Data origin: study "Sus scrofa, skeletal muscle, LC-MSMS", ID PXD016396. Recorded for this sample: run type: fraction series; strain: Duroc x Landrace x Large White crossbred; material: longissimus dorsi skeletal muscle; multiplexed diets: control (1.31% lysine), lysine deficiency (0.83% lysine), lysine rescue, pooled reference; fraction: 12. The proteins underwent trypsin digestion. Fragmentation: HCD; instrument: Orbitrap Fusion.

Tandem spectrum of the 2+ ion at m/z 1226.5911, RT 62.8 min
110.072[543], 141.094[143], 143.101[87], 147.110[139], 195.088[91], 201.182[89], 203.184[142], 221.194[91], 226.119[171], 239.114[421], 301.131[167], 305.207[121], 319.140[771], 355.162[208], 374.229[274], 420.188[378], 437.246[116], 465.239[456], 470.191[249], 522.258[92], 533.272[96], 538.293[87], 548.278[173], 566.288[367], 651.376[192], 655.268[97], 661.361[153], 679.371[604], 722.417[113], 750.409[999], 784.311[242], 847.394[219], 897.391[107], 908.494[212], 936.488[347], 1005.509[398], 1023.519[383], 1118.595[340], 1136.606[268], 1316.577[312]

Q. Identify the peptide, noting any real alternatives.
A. [iTRAQ8plex]-C[Carbamidomethyl]TLAWSLPQEDGGAEITHY
Probability correct: 99%

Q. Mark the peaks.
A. 319.14 (y2); 420.19 (y3); 533.27 (y4); 847.39 (y8); 1316.58 (y12); 465.24 (b1); 566.29 (b2); 679.37 (b3); 750.41 (b4); 936.49 (b5); 1023.52 (b6); 1136.61 (b7); 301.13 (y2-H2O); 548.28 (b2-H2O); 661.36 (b3-H2O); 1005.51 (b6-H2O); 1118.60 (b7-H2O); 437.25 (a1); 538.29 (a2); 651.38 (a3); 722.42 (a4); 908.49 (a5); 226.12 (internal-PQ); 239.11 (internal-TH); 355.16 (internal-PQE); 110.07 (imm(H))

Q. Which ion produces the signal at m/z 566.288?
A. The ion b2 accounts for m/z 566.288: the first 2 residues (CT), charge 1+.